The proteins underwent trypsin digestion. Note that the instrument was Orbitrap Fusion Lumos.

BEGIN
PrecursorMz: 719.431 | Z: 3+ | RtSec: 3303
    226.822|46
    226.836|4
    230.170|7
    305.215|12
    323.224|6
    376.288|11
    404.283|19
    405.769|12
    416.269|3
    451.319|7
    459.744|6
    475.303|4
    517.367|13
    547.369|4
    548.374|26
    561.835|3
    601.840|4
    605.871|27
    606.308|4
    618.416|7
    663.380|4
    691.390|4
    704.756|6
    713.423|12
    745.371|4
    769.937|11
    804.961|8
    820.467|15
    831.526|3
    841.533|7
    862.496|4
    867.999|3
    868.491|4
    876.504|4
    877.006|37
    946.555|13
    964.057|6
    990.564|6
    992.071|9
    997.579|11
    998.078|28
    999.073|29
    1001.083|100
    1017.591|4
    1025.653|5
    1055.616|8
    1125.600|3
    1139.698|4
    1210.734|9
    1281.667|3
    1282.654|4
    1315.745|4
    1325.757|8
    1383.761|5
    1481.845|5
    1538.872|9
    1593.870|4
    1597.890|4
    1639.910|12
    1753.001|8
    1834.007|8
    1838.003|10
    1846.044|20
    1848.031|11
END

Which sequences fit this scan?
  (tmtpro)-VLTGGVDANALHRPK(tmtpro) (99%)

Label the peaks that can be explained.
- intact tag, 305.215
- a1, 376.288
- b1, 404.283
- y1, 451.319
- b2, 517.367
- y2, 548.374
- y7-NH3^2, 561.835
- y8^2, 605.871
- b3, 618.416
- y9^2, 663.380
- p-H2O^3, 713.423
- y12^2, 769.937
- b13^2, 804.961
- y13^2, 820.467
- b6, 831.526
- y4, 841.533
- y14-H2O^2, 867.999
- y14-NH3^2, 868.491
- y14^2, 877.006
- b7, 946.555
- b8, 1017.591
- y6, 1025.653
- y7, 1139.698
- y8, 1210.734
- b11, 1315.745
- y9, 1325.757
- y11, 1481.845
- y12, 1538.872
- y13, 1639.910
- y14, 1753.001